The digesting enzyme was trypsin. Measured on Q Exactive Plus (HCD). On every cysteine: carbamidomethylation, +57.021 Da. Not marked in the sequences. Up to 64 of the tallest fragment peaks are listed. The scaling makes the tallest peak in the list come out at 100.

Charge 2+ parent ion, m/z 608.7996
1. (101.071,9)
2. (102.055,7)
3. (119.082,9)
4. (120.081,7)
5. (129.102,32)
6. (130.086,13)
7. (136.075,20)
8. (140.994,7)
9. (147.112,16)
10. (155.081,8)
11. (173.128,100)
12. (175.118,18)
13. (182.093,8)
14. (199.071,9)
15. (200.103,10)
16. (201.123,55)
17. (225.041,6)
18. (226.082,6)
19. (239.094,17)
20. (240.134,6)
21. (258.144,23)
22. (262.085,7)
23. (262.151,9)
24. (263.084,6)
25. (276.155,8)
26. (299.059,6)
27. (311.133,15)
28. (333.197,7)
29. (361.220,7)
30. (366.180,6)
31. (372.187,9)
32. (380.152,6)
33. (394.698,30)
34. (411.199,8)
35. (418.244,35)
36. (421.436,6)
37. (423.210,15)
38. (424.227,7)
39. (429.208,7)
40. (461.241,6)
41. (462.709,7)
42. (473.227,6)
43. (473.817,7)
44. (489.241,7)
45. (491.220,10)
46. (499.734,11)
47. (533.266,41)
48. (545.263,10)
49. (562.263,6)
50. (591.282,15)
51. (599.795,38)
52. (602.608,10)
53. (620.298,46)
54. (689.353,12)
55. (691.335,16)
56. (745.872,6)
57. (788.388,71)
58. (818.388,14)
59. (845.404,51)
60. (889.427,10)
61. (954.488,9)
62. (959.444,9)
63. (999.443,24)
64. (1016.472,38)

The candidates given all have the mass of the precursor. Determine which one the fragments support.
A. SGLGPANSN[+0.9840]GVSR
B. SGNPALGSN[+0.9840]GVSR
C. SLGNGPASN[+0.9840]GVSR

SLGNGPASN[+0.9840]GVSR, listed as C. Looking at matched b and y ions, we get 8 for A, 6 for B and 17 for C.

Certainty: 0.99
What each peak is:
- internal GP, 155.081
- a2, 173.128
- y1, 175.118
- b2, 201.123
- b3-H2O, 240.134
- b3, 258.144
- y2, 262.151
- y3, 361.220
- b4, 372.187
- y8++, 394.698
- b5-H2O, 411.199
- y4, 418.244
- y9++, 423.210
- b5, 429.208
- y11-H2O++, 499.734
- y5, 533.266
- precursor-H2O++, 599.795
- y6, 620.298
- y7, 691.335
- y8, 788.388
- y9, 845.404
- y10, 959.444
- y11-NH3, 999.443
- y11, 1016.472